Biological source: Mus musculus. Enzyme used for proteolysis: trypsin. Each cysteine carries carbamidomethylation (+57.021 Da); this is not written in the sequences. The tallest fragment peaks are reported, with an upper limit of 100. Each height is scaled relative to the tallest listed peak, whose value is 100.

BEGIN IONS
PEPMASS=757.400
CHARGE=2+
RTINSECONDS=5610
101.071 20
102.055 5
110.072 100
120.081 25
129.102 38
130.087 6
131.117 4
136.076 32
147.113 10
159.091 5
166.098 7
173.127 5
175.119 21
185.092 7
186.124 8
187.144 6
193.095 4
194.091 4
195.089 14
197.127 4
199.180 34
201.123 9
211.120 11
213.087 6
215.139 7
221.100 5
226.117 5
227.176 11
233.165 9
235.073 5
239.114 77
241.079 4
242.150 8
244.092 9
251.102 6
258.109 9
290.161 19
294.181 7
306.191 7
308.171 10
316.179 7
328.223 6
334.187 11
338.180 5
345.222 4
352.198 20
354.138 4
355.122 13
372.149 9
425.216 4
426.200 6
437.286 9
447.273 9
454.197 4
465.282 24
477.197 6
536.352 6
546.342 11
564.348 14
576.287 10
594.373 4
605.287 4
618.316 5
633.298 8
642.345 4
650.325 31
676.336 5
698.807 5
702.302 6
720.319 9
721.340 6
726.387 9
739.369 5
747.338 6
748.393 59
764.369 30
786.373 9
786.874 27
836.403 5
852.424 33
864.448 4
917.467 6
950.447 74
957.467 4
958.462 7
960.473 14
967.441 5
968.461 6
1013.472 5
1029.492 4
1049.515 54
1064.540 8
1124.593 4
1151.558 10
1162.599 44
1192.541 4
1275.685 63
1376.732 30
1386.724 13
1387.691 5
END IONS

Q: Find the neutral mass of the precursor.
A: 1512.785 Da, from (m/z − 1.00728) × 2.

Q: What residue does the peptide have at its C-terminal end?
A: R = arginine.

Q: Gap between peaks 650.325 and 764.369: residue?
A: A gap of 114.044 fits asparagine (N), residue mass 114.043.

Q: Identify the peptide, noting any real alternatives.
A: HTLLVWNPSQYR - almost certain, 99%

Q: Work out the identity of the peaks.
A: {"imm H": 110.072, "b2": 239.114, "y7": 950.447, "y10": 1275.685, "prec-H2O^2": 748.393, "y8": 1049.515, "y9": 1162.599, "LL-CO internal": 199.180, "imm Y": 136.076, "y5": 650.325, "y6": 764.369, "y11": 1376.732, "b4": 465.282, "y1": 175.119, "b3": 352.198, "imm Q": 101.071, "b5": 564.348, "b5-H2O": 546.342, "a2": 211.120, "b3-H2O": 334.187, "LL internal": 227.176, "a4": 437.286, "b4-H2O": 447.273, "y5-NH3": 633.298, "PS internal": 185.092, "TL internal": 215.139, "y6-NH3": 747.338, "TL-CO internal": 187.144, "a5": 536.352, "TLL internal": 328.223, "imm W": 159.091, "b2-H2O": 221.100, "y2": 338.180, "TL-H2O internal": 197.127}

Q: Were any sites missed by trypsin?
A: Count: 0.

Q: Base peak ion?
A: The ion imm H gives the peak at m/z 110.072; it corresponds to the immonium ion of histidine.

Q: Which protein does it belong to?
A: Solute carrier family 15 member 1 (Slc15a1, Q9JIP7), residues 461 to 472 (other genes whose proteins hold it: 1).

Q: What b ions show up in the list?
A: b2, b3, b4 and b5.